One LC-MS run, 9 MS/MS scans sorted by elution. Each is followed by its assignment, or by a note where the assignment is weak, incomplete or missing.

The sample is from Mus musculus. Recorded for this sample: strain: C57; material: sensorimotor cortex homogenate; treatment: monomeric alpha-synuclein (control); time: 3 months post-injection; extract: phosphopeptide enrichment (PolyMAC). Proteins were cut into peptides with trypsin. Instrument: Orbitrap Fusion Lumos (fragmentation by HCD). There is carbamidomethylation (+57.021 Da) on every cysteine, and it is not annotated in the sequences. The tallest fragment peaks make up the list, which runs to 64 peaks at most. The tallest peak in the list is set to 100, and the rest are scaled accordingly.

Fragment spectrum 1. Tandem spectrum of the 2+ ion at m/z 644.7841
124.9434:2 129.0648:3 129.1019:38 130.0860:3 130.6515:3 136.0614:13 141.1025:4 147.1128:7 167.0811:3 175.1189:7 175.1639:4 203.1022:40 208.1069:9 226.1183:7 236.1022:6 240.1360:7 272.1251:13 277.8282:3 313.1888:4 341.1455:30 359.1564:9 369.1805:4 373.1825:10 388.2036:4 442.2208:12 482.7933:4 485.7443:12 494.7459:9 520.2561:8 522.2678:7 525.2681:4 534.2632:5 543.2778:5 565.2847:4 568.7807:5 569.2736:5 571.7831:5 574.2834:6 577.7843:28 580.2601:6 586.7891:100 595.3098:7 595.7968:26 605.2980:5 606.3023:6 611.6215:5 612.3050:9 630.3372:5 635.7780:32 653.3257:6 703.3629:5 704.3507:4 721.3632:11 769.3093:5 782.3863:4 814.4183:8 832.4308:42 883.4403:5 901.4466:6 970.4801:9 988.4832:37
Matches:
  ESRFPSKSS[Phospho]PS [medium]
  ESRFPSKS[Phospho]SPS [very low]
Species: Mus musculus
Neutral mass: 1287.554 Da
Fragment assignments for the leading candidate: y2+ (203.1022) | y3-H3PO4+ (272.1251) | internal PSK (313.1888) | y4-H3PO4+ (359.1564) | b3+ (373.1825) | b9-H3PO4++ (494.7459) | b4+ (520.2561) | y6-H3PO4+ (574.2834) | y10++ (580.2601) | precursor-H3PO4++ (595.7968) | precursor-H2O++ (635.7780) | y7+ (769.3093) | b7-H2O+ (814.4183) | b7+ (832.4308) | b8-H2O+ (901.4466) | b9-H3PO4+ (988.4832)

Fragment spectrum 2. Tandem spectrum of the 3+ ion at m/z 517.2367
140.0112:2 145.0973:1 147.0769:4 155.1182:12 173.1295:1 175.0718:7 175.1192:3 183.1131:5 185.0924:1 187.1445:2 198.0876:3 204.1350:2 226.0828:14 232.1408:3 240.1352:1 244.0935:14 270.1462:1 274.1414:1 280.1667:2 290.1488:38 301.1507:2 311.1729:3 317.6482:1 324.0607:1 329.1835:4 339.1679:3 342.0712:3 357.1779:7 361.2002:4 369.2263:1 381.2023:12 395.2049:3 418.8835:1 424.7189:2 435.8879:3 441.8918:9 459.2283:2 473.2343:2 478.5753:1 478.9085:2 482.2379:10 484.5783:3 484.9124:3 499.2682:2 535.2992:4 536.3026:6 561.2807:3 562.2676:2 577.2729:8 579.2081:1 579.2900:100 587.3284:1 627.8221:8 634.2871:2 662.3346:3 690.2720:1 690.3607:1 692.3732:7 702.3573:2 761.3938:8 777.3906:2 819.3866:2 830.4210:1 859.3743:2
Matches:
  GAS[Phospho]PSRHSISEWR [high]
Modified residues: phosphorylation on S3
Formula: C62H97N22O23P
Calculated monoisotopic mass: 1548.6835 Da
Explained intensity: 41%
Species: Mus musculus
Neutral mass: 1548.688 Da
Order not shown by the fragments: G1-S3, S5-H7, S10-E11
Fragment assignments: y1+ (175.1192) | b3-H3PO4+ (198.0876) | y2+ (361.2002) | internal SRH (381.2023) | y10+++ (418.8835) | precursor-H3PO4+++ (484.5783) | precursor-H3PO4+++ 13C (484.9124) | y4+ (577.2729) | y9++ (579.2900) | y10++ (627.8221) | y11-H3PO4++ (662.3346) | y5+ (690.3607) | y6+ (777.3906)

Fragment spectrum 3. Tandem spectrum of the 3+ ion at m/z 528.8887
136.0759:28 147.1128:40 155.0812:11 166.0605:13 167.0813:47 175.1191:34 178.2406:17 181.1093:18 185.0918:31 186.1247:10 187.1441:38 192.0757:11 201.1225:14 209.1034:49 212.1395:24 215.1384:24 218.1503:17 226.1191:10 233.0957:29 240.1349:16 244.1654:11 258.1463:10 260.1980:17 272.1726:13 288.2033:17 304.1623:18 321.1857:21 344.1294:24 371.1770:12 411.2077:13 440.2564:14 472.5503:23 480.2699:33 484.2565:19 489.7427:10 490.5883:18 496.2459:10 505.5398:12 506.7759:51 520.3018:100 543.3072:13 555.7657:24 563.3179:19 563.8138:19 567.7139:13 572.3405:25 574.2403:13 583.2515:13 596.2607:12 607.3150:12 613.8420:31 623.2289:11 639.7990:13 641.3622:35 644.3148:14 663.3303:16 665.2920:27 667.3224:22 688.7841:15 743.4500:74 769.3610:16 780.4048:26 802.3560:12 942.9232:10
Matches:
  AHLEFSHS[Phospho]YEER [fairly high]
Modified residues: phosphorylation on S8
Formula: C66H94N19O25P
Calculated monoisotopic mass: 1583.6406 Da
Explained intensity: 21%
Neutral mass: 1583.644 Da
Order not shown by the fragments: A1-H2, L3-E4, F5-S8, Y9-E10
Fragment assignments: imm(Y) (136.0759) | y1+ (175.1191) | a2+ (181.1093) | b2+ (209.1034) | b4++ (226.1191) | y2+ (304.1623) | y8++ (567.7139) | y9-H3PO4++ (583.2515) | y4+ (596.2607) | y9-H2O++ (623.2289) | y10-H3PO4++ (639.7990) | y5-H3PO4+ (665.2920) | b6-H2O+ (667.3224) | y10++ (688.7841) | y6-H3PO4+ (802.3560)

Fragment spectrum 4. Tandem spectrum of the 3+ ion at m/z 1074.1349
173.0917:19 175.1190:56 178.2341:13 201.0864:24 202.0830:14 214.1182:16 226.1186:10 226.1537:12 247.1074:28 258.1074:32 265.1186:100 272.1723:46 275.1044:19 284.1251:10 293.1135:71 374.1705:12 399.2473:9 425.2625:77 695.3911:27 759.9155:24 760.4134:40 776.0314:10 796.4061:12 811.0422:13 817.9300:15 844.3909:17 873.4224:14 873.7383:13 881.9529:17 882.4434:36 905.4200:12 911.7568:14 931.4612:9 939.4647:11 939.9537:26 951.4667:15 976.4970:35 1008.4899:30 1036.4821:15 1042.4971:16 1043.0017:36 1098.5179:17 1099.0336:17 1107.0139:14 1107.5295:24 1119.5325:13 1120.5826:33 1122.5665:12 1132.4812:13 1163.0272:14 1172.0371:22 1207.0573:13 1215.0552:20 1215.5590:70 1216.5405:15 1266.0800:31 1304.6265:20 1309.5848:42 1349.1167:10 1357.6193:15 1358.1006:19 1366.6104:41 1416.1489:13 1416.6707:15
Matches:
  EYVNSTSEES[Phospho]HDEDEIRPVQQQDLHR [fairly high]
Modified residues: phosphorylation on S10
Formula: C129H199N40O55P
Calculated monoisotopic mass: 3219.3742 Da
Explained intensity: 41%
Species: Mus musculus
Neutral mass: 3219.383 Da
Order not shown by the fragments: E1-Y2, V3-N4, S5-H11, E13-D14, I16-R17, P18-Q20, Q21-D23, L24-H25
Fragment assignments: y1+ (175.1190) | a2+ (265.1186) | b2-H2O+ (275.1044) | b2+ (293.1135) | b3-H2O+ (374.1705) | y3+ (425.2625) | y11++ (695.3911) | y12++ (759.9155) | y12++ 13C (760.4134) | y6+ (796.4061) | y14-NH3++ (873.4224) | y14++ (881.9529) | y15++ (939.4647) | y17-H3PO4++ (1042.4971) | y17-H3PO4++ 13C (1043.0017) | y18-H3PO4++ (1107.0139) | y9+ (1120.5826) | y20-H3PO4++ (1215.0552) | y22++ (1358.1006)

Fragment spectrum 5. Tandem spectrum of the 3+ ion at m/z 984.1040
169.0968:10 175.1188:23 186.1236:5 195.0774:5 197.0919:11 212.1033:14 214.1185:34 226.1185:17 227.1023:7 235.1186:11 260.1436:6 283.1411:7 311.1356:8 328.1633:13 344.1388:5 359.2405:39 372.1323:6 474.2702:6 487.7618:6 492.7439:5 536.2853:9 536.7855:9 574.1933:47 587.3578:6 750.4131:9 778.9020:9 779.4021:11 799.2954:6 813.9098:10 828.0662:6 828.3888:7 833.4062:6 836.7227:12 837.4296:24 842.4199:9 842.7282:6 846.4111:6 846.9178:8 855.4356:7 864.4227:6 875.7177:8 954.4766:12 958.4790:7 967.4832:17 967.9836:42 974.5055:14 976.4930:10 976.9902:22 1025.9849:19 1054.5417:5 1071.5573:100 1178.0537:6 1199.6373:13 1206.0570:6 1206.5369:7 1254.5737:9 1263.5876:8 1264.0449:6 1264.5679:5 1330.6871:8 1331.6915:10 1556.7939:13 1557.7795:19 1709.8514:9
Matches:
  VNNPGGCSDPQTS[Phospho]PEMKPHSYLDAIR [fairly high]
  VNNPGGCSDPQT[Phospho]SPEMKPHSYLDAIR [very low]
Modified residues: phosphorylation on S13
Formula: C120H189N36O45PS2
Calculated monoisotopic mass: 2949.2787 Da
Explained intensity: 61%
Species: Mus musculus
Neutral mass: 2949.290 Da
Order not shown by the fragments: V1-N2, P4-G6, C7-S13, P14-E15, H19-S20, A24-I25
Fragment assignments for the leading candidate: y1+ (175.1188) | a2+ (186.1236) | b2-NH3+ (197.0919) | internal NP (212.1033) | b2+ (214.1185) | internal PQ (226.1185) | internal PE (227.1023) | internal PH (235.1186) | internal MK (260.1436) | b3-NH3+ (311.1356) | b3+ (328.1633) | y3+ (359.2405) | internal PGGC (372.1323) | y4+ (474.2702) | y8++ (487.7618) | y9++ (536.2853) | y9++ 13C (536.7855) | internal PGGCSD (574.1933) | y5+ (587.3578) | y6+ (750.4131) | y13++ (778.9020) | y13++ 13C (779.4021) | y8+ (974.5055) | y17-H3PO4++ (976.4930) | y17-H3PO4++ 13C (976.9902) | y9-NH3+ (1054.5417) | y9+ (1071.5573) | y10+ (1199.6373) | y20++ (1206.5369) | y11+ (1330.6871) | y11+ 13C (1331.6915) | y13+ (1556.7939)

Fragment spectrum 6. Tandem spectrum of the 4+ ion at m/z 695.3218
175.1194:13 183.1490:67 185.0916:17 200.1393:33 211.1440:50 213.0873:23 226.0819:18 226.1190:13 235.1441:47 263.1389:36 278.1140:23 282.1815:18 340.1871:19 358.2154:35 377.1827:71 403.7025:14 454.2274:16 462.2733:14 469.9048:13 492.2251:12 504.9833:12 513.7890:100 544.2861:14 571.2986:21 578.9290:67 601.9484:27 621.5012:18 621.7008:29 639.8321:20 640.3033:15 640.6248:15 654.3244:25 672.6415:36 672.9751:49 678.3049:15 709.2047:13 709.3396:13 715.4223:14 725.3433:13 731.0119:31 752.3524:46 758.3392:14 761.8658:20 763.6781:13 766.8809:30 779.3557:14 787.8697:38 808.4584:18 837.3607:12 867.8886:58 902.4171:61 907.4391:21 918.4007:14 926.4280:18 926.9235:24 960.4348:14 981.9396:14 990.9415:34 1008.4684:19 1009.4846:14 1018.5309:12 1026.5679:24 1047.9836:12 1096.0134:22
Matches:
  VYNIPLENYASGSDHLGS[Phospho]HERPDK [low]
  VYNIPLENYAS[Phospho]GSDHLGSHERPDK [very low]
  VYNIPLENYASGS[Phospho]DHLGSHERPDK [very low]
Species: Mus musculus
Neutral mass: 2777.258 Da
Fragment assignments for the leading candidate: a2+ (235.1441) | b2+ (263.1389) | internal PLE (340.1871) | b3+ (377.1827) | y8-H3PO4++ (454.2274) | y14-H3PO4++ (752.3524) | y20+++ (763.6781) | y15-H3PO4++ (787.8697) | y8-H3PO4+ (907.4391) | y16++ (918.4007) | y17-H3PO4++ (926.4280) | y17-H3PO4++ 13C (926.9235) | b18-NH3++ (990.9415) | y20-H3PO4++ (1096.0134)

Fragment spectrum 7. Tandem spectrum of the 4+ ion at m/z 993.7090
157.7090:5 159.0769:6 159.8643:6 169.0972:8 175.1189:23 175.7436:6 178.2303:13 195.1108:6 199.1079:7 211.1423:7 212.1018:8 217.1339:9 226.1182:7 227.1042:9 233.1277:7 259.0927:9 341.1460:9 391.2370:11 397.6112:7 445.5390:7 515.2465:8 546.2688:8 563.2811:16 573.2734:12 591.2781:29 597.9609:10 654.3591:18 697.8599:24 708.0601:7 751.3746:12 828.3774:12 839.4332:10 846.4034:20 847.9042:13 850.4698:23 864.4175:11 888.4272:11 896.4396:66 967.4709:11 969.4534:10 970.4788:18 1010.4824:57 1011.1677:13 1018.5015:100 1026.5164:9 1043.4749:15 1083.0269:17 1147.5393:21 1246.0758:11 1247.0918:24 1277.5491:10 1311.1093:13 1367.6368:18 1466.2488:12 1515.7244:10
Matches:
  SPSYGVPSAPPTLEGS[Phospho]AEEPFPGGGEGPRPGPSSEQLNR [medium]
  SPSYGVPSAPPT[Phospho]LEGSAEEPFPGGGEGPRPGPSSEQLNR [very low]
Species: Mus musculus
Neutral mass: 3970.807 Da
Fragment assignments for the leading candidate: internal SA (159.0769) | internal AP (169.0972) | y1+ (175.1189) | internal PP (195.1108) | internal PT (199.1079) | internal PGG (212.1018) | internal EP (227.1042) | internal EE (259.0927) | internal GEGP (341.1460) | a6+ (563.2811) | b6-H2O+ (573.2734) | b6+ (591.2781) | y18+++ (597.9609) | y13++ (697.8599) | b9-H2O+ (828.3774) | b9+ (846.4034) | y17++ (847.9042) | y18++ (896.4396) | y20++ (1018.5015) | y21++ (1083.0269) | y22++ (1147.5393) | y25-H3PO4++ (1246.0758)

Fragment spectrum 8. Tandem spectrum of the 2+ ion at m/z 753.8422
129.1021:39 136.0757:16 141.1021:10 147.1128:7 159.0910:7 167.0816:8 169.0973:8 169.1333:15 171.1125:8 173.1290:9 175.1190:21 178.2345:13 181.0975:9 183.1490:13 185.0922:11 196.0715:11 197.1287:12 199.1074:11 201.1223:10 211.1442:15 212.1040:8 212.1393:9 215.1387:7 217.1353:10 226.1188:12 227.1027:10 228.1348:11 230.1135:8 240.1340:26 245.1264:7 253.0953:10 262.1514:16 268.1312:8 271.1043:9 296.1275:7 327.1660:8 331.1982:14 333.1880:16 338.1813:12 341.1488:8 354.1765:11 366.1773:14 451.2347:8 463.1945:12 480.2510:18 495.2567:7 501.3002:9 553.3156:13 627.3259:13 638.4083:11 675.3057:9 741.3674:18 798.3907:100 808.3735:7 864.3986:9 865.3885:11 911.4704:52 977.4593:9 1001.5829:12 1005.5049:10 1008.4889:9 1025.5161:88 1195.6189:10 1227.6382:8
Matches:
  GSS[Phospho]GLNLGNFFASR [medium]
  GS[Phospho]SGLNLGNFFASR [very low]
Species: Mus musculus
Neutral mass: 1505.670 Da
Fragment assignments for the leading candidate: internal GL (171.1125) | y1+ (175.1190) | internal LN (228.1348) | y2-NH3+ (245.1264) | y2+ (262.1514) | b4-H3PO4+ (271.1043) | y3+ (333.1880) | y4+ (480.2510) | y5+ (627.3259) | y6+ (741.3674) | y7+ (798.3907) | y8+ (911.4704) | y9-NH3+ (1008.4889) | y9+ (1025.5161) | y11+ (1195.6189)

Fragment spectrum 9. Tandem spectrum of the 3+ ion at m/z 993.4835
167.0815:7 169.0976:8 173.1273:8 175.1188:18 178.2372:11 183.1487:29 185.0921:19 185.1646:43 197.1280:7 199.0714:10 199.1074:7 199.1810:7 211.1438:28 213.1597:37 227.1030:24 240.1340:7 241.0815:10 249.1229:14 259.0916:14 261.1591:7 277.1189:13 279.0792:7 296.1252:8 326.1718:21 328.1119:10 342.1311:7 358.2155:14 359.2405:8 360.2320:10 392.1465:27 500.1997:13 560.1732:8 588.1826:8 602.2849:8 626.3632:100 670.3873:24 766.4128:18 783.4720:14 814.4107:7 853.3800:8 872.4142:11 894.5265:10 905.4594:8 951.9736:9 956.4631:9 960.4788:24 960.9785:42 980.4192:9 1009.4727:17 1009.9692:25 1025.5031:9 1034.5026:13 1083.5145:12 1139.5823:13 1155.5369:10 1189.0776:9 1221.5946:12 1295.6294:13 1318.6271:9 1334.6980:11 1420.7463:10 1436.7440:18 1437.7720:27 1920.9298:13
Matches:
  VLFEDPLFPATDDSLYYKGT[Phospho]PGPTVR [fairly high]
Modified residues: phosphorylation on T20
Formula: C135H201N30O44P
Calculated monoisotopic mass: 2977.4151 Da
Explained intensity: 46%
Species: Mus musculus
Neutral mass: 2977.429 Da
Order not shown by the fragments: V1-L2, E4-F8, P9-L15, Y17-T20, P21-V25
Fragment assignments: y1+ (175.1188) | a2+ (185.1646) | b2+ (213.1597) | internal DPL (326.1718) | internal EDP (342.1311) | y3-NH3+ (358.2155) | b3+ (360.2320) | internal FED (392.1465) | internal PATDD (500.1997) | y6+ (626.3632) | y8-H3PO4+ (766.4128) | y9-H3PO4+ (894.5265) | y18-H3PO4++ (960.4788) | y18-H3PO4++ 13C (960.9785) | y18++ (1009.4727) | y18++ 13C (1009.9692) | y10+ (1155.5369) | y11+ (1318.6271) | y13-H3PO4+ (1420.7463)